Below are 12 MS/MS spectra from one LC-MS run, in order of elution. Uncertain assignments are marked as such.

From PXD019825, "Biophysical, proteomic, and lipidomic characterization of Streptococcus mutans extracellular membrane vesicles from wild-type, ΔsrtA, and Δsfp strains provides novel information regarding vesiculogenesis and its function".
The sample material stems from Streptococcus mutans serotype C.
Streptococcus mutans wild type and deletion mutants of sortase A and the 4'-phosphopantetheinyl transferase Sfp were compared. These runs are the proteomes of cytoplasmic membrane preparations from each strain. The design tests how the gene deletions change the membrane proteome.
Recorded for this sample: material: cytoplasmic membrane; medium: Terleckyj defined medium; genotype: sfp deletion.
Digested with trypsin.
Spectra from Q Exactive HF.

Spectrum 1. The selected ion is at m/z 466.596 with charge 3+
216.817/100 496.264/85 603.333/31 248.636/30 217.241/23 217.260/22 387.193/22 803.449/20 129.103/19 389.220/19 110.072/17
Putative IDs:
1. RTTHVTVVVEEK (0.90)
Elemental formula: C60H104N18O20 | Share of listed intensity explained: 62% | Bond coverage: 3 of 11 | Species: Streptococcus mutans | Precursor neutral mass: 1396.766 Da
Marked peaks: b(4) = 496.264 | y(5) = 603.333 | b(4)²⁺ = 248.636 | y(3)-H2O = 387.193 | y(7) = 803.449 | y(1)-H2O = 129.103 | b(7)-H2O²⁺ = 389.220 | imm(H) = 110.072

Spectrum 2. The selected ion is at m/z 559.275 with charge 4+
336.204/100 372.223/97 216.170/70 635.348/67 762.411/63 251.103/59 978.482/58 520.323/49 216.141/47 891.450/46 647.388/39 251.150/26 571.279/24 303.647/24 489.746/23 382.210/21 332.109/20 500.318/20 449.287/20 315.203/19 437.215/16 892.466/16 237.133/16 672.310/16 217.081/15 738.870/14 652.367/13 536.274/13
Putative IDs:
1. VVHLADQQSDYSEDFKGPAK (0.99)
Elemental formula: C98H148N26O34 | Share of listed intensity explained: 85% | Bond coverage: 13 of 19 | Species: Streptococcus mutans | Precursor neutral mass: 2233.071 Da
Marked peaks: b(3) = 336.204 | y(4) = 372.223 | b(6) = 635.348 | y(7) = 762.411 | internal YS = 251.103 | b(9) = 978.482 | b(5) = 520.323 | b(4)-H2O²⁺ = 216.141 | y(8) = 891.450 | y(6) = 647.388 | internal HL = 251.150 | y(10)²⁺ = 571.279 | b(9)²⁺ = 489.746 | b(7)²⁺ = 382.210 | internal SED = 332.109 | y(5) = 500.318 | b(4) = 449.287 | y(3) = 315.203 | internal HLAD = 437.215 | internal VH = 237.133 | b(12)²⁺ = 672.310 | internal SE = 217.081

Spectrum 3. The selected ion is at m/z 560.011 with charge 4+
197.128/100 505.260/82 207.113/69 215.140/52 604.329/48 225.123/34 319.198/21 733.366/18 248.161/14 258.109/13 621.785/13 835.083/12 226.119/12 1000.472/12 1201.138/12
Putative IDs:
1. SFDKAKEDGFDTYEVGEATK (0.90)
Elemental formula: C98H145N23O37 | Share of listed intensity explained: 54% | Bond coverage: 5 of 19 | Species: Streptococcus mutans | Precursor neutral mass: 2236.015 Da
Marked peaks: y(5) = 505.260 | a(2) = 207.113 | y(6) = 604.329 | y(3) = 319.198 | y(7) = 733.366 | y(2) = 248.161 | internal GEA = 258.109 | y(11)-NH3²⁺ = 621.785

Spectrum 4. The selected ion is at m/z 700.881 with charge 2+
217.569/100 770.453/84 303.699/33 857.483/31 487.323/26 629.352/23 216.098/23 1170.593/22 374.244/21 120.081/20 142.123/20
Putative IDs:
1. ITNTNSPWLAGVK (0.90)
Elemental formula: C63H101N17O19 | Share of listed intensity explained: 46% | Bond coverage: 4 of 12 | Species: Streptococcus mutans | Precursor neutral mass: 1399.747 Da
Marked peaks: y(7) = 770.453 | y(8) = 857.483 | y(5) = 487.323 | internal TN = 216.098 | y(4) = 374.244

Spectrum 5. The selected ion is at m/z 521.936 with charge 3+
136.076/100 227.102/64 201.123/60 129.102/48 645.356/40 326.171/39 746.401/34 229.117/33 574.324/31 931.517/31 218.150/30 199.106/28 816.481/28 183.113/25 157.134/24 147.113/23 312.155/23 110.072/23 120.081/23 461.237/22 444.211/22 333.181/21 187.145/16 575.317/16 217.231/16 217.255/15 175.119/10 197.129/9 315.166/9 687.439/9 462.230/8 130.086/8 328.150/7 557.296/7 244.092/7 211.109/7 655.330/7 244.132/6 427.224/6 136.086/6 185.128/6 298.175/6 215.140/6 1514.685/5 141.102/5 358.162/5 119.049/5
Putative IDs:
1. EVTPEVYTAIQDAK (0.99)
Elemental formula: C69H110N16O25 | Share of listed intensity explained: 73% | Bond coverage: 10 of 13 | Species: Streptococcus mutans | Precursor neutral mass: 1562.786 Da
Marked peaks: imm(Y) = 136.076 | internal PE = 227.102 | a(2) = 201.123 | y(1)-H2O = 129.102 | y(6) = 645.356 | internal PEV = 326.171 | y(7) = 746.401 | b(2) = 229.117 | y(5) = 574.324 | y(2) = 218.150 | internal TP = 199.106 | internal AI-CO = 157.134 | y(1) = 147.113 | b(3)-H2O = 312.155 | y(4) = 461.237 | y(4)-NH3 = 444.211 | y(3) = 333.181 | y(3)-H2O = 315.166 | y(1)-NH3 = 130.086 | internal TPE = 328.150 | y(5)-NH3 = 557.296 | internal QD = 244.092 | b(2)-H2O = 211.109 | b(6) = 655.330 | b(4) = 427.224 | internal AI = 185.128 | internal VTP = 298.175

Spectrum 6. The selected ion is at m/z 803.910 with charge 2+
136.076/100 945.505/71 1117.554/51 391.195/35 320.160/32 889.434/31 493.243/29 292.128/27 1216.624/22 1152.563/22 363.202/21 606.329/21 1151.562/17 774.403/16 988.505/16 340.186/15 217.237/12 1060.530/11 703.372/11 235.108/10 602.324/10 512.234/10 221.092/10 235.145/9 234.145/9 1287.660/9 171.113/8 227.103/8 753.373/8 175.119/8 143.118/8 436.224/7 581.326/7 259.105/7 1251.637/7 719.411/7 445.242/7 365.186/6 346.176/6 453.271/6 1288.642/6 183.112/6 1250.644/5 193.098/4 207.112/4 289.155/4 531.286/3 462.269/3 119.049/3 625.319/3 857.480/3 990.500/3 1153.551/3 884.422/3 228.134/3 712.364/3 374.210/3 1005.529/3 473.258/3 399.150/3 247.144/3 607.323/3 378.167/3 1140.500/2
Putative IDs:
1. VGYAVGDPEIIGAMSK (0.99)
Elemental formula: C71H115N17O23S | Share of listed intensity explained: 68% | Bond coverage: 11 of 15 | Species: Streptococcus mutans | Precursor neutral mass: 1605.805 Da
Marked peaks: imm(Y) = 136.076 | y(9) = 945.505 | y(11) = 1117.554 | b(4) = 391.195 | b(3) = 320.160 | y(5) = 493.243 | internal GYA = 292.128 | y(12) = 1216.624 | a(4) = 363.202 | y(6) = 606.329 | internal PEI = 340.186 | y(10) = 1060.530 | internal YA = 235.108 | internal GY = 221.092 | y(2) = 234.145 | y(13) = 1287.660 | internal AV = 171.113 | internal PE = 227.103 | internal AV-CO = 143.118 | y(4) = 436.224 | internal PEIIGA = 581.326 | y(7) = 719.411 | y(3) = 365.186 | internal PEII = 453.271 | internal GY-CO = 193.098 | internal YA-CO = 207.112 | internal AVG = 228.134 | y(9)²⁺ = 473.258 | internal GDPE = 399.150
Apparently also in the isolation window: SGNPSMGVGAGNGAVYVDATANLER, 3+, precursor 803.05. Ions: y(1) = 175.119 | b(3) = 259.105 | y(4) = 531.286 | y(5) = 602.324 | y(6) = 703.372 | y(8) = 889.434 | y(9) = 988.505 | y(10) = 1151.562 | y(11) = 1250.644

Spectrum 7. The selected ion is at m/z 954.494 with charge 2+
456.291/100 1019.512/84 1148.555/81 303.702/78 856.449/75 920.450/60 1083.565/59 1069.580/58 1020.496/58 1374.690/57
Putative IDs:
1. SLYGLNLQVSTM(+15.99)EPALR (0.90)
Elemental formula: C83H138N22O27S | Share of listed intensity explained: 53% | Bond coverage: 4 of 16 | Species: Streptococcus mutans | Precursor neutral mass: 1906.973 Da
Marked peaks: y(4) = 456.291 | y(9) = 1019.512 | y(8)-CH4SO = 856.449 | y(8) = 920.450 | y(12) = 1374.690

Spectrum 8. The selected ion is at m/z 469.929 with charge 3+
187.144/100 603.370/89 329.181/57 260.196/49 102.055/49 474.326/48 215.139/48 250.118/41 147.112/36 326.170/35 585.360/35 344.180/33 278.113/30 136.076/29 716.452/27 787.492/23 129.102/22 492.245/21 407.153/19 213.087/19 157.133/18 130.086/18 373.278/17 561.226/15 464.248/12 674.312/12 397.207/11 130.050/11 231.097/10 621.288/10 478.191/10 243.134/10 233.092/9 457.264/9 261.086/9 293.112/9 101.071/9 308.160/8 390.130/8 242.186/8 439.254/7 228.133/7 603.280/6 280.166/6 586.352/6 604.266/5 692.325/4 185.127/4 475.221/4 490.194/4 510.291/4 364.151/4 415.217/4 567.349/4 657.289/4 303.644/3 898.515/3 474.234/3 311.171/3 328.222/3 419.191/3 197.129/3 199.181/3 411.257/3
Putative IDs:
1. TINYEAIETLLK (0.99)
Elemental formula: C64H106N14O21 | Share of listed intensity explained: 89% | Bond coverage: 10 of 11 | Precursor neutral mass: 1406.765 Da
Marked peaks: y(3)²⁺ = 187.144 | y(5) = 603.370 | b(3) = 329.181 | y(2) = 260.196 | imm(E) = 102.055 | y(4) = 474.326 | b(2) = 215.139 | internal NY-CO = 250.118 | y(1) = 147.112 | internal IET-H2O = 326.170 | y(5)-H2O = 585.360 | internal IET = 344.180 | internal NY = 278.113 | imm(Y) = 136.076 | y(6) = 716.452 | y(7) = 787.492 | y(1)-H2O = 129.102 | b(4) = 492.245 | internal NYE = 407.153 | internal ET-H2O = 213.087 | internal AI-CO = 157.133 | y(1)-NH3 = 130.086 | y(3) = 373.278 | p-NH3³⁺ = 464.248 | b(6)-H2O = 674.312 | internal ET = 231.097 | b(5) = 621.288 | internal NYEA = 478.191 | internal IE = 243.134 | internal IETL = 457.264 | internal YE = 293.112 | y(2)-H2O = 242.186 | internal IN = 228.133 | b(5)-H2O = 603.280 | b(5)-NH3 = 604.266 | b(6) = 692.325 | internal AI = 185.127 | b(4)-NH3 = 475.221 | internal YEA = 364.151 | internal AIET = 415.217 | y(8)-H2O = 898.515 | b(4)-H2O = 474.234 | b(3)-H2O = 311.171 | internal TLL = 328.222 | b(2)-H2O = 197.129

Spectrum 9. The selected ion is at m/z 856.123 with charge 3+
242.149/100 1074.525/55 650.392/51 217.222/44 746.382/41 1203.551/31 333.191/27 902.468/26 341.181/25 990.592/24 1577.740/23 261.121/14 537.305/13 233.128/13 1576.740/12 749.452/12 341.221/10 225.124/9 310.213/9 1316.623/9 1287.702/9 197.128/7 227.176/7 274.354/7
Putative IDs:
1. LQVPDKPVIPYIEGDGVGQDIWK (0.90)
Elemental formula: C119H184N28O35 | Share of listed intensity explained: 75% | Bond coverage: 9 of 22 | Species: Streptococcus mutans | Precursor neutral mass: 2565.347 Da
Marked peaks: b(2) = 242.149 | y(10) = 1074.525 | y(6) = 746.382 | y(11) = 1203.551 | y(2) = 333.191 | y(8) = 902.468 | internal PDK = 341.181 | b(9) = 990.592 | y(14) 13C = 1577.740 | internal PY = 261.121 | internal PY-CO = 233.128 | y(14) = 1576.740 | b(3) = 341.221 | b(2)-NH3 = 225.124 | internal PVI = 310.213 | y(12) = 1316.623 | internal VP = 197.128

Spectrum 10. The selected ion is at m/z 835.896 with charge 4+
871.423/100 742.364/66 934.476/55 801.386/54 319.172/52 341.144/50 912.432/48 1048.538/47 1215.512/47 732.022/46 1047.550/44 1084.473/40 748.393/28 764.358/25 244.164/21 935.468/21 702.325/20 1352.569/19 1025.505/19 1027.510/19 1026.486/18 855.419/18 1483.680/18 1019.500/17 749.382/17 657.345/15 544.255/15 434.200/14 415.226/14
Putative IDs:
1. TALSDIEVIHKDVEGAFYHMNYMLEDGSR (0.60)
Precursor neutral mass: 3339.555 Da
Marked peaks: y(3) = 319.172 | y(10) = 1215.512 | y(9) = 1084.473 | y(11) = 1352.569 | y(4) = 434.200

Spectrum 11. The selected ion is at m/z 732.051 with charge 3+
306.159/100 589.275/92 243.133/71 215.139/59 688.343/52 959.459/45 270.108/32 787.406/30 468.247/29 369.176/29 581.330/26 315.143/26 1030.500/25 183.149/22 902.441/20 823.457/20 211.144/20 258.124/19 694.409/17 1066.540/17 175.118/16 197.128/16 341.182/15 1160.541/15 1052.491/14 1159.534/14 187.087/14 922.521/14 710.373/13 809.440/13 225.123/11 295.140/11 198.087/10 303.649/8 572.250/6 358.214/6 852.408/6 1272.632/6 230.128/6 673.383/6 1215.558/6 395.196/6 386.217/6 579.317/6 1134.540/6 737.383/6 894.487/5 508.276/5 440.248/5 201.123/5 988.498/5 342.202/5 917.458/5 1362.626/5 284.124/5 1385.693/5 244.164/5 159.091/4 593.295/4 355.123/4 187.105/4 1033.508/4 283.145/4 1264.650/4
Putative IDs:
1. ELVPGDVVLLEAGDVVPADMR (0.99)
Elemental formula: C96H160N24O32S | Share of listed intensity explained: 70% | Bond coverage: 14 of 20 | Species: Streptococcus mutans | Precursor neutral mass: 2193.131 Da
Marked peaks: y(2) = 306.159 | y(5) = 589.275 | b(2) = 243.133 | a(2) = 215.139 | y(6) = 688.343 | y(9) = 959.459 | internal PGD = 270.108 | y(7) = 787.406 | internal PGDVV = 468.247 | internal VPGD = 369.176 | internal PGDVVL = 581.330 | y(10) = 1030.500 | y(8) = 902.441 | y(1) = 175.118 | internal VP = 197.128 | y(11) 13C = 1160.541 | y(11) = 1159.534 | b(9) = 922.521 | b(7) = 710.373 | b(8) = 809.440 | b(2)-H2O = 225.123 | y(5)²⁺ = 295.140 | y(5)-NH3 = 572.250 | y(12) = 1272.632 | b(3) = 342.202 | internal PAD = 284.124 | y(13) = 1385.693 | b(6)-H2O = 593.295
Apparently also in the isolation window: AWGVPLPIFYAEDGTAIM(+15.99)TK, 3+, precursor 732.71. Ions: b(2) = 258.124 | b(3) = 315.143 | y(3) = 395.196 | y(4) = 508.276 | y(5) = 579.317 | y(7) = 737.383 | y(8) = 852.408 | y(10) = 1052.491 | y(11) = 1215.558 | y(12) = 1362.626

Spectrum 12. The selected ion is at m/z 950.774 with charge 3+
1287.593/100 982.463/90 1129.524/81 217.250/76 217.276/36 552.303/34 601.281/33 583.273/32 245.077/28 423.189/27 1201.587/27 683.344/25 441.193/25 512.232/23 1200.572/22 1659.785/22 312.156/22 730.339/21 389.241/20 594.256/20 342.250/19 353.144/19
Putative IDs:
1. EDLTAAFESASQEALSAFGNGAMYLEK (0.90)
Elemental formula: C124H188N30O45S | Share of listed intensity explained: 67% | Bond coverage: 9 of 26 | Species: Streptococcus mutans | Precursor neutral mass: 2849.300 Da
Marked peaks: y(12) = 1287.593 | y(9) = 982.463 | y(10) = 1129.524 | y(4) = 552.303 | b(6) = 601.281 | b(6)-H2O = 583.273 | b(2) = 245.077 | y(5) = 683.344 | b(4)-H2O = 441.193 | b(5)-H2O = 512.232 | y(11) = 1200.572 | b(7)-H2O = 730.339 | y(3) = 389.241